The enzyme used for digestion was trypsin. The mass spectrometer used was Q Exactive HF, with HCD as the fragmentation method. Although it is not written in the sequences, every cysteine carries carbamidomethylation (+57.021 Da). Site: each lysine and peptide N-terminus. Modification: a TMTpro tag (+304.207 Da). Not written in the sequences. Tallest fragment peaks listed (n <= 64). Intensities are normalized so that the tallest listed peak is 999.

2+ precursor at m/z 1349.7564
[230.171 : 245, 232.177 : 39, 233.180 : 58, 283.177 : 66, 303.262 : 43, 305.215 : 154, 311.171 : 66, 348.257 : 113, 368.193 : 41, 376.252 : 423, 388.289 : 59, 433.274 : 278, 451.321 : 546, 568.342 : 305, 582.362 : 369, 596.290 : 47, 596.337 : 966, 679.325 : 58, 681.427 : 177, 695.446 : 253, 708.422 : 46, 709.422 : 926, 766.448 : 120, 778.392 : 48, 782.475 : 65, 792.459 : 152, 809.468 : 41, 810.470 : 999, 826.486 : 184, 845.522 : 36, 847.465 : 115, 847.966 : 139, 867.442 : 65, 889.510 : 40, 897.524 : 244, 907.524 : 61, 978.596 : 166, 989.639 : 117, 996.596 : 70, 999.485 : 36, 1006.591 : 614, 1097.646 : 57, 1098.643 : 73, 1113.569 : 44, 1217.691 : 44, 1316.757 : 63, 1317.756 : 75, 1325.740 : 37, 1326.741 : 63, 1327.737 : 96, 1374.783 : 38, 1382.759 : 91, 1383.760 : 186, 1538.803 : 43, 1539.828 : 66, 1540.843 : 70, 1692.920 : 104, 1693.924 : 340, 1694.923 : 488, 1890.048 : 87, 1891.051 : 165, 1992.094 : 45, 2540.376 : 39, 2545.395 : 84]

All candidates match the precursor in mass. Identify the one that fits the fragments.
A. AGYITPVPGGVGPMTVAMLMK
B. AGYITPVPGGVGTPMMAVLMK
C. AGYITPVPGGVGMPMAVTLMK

Choose A, AGYITPVPGGVGPMTVAMLMK. The number of matched b and y ions is 19 for A, 16 for B and 16 for C.

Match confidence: 99%
Peaks accounted for:
y1 +K 451.321
y2 +M 582.362
y3 +L 695.446
y4 +M 826.486
y5 +A 897.524
y6 +V 996.596
y7 +T 1097.646
y9 +PM 1325.740
y10 +G 1382.759
y14 1692.920
b1 +A 376.252
b2 +G 433.274
b3 +Y 596.337
b4 +I 709.422
b5 +T 810.470
b6 +P 907.524
b7 +V 1006.591
b10 +PGG 1217.691
b11 +V 1316.757
y4-NH3 809.468
b5-H2O 792.459
b6-H2O 889.510
a1 348.257
a3 568.342
a4 681.427
a5 782.475
a7 978.596
internal VPGG 311.171
internal PGGVG 368.193
cleaved tag 305.215
y7 M+1 1098.643
b11 M+1 1317.756